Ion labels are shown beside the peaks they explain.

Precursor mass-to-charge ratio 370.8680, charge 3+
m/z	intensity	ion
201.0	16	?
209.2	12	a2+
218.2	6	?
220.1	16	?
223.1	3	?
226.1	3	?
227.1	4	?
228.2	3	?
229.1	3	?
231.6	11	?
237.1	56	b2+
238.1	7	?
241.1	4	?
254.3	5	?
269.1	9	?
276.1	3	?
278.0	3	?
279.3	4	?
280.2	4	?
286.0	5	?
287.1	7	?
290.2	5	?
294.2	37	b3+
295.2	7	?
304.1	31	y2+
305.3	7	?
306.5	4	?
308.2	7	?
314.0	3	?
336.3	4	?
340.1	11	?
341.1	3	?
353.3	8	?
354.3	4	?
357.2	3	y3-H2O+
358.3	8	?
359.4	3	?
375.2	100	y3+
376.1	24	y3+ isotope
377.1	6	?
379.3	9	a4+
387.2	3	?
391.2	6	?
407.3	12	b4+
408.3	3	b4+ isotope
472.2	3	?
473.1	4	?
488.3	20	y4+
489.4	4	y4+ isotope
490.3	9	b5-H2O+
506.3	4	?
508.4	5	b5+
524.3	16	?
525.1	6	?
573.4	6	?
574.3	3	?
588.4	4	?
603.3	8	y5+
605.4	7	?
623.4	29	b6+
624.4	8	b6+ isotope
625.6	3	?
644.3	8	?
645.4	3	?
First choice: VHGLTDIAER - 99%
Theoretical neutral mass: 1109.5829 Da
Error: -0.7 ppm
Matched intensity: 58%
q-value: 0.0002
Observed mass: 1109.582 Da
Peptide ends: one end was not made by the enzyme
Residues the ladder does not order: V1-H2, E9-R10

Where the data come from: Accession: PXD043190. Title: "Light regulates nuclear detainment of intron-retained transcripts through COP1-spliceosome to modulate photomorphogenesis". The origin of the sample is Arabidopsis thaliana. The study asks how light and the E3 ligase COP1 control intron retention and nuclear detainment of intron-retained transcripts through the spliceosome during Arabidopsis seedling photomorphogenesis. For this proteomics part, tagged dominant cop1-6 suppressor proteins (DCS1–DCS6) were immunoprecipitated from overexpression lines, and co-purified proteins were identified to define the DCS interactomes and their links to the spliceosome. Experimental condition: genotype: DCS6 overexpression (YFP tag); treatment: immunoprecipitation bait DCS6 (YFP tag). Digestion enzyme: trypsin. How were the spectra acquired? On Orbitrap Fusion, using HCD. Expect fragment mass errors of up to 0.5 m/z.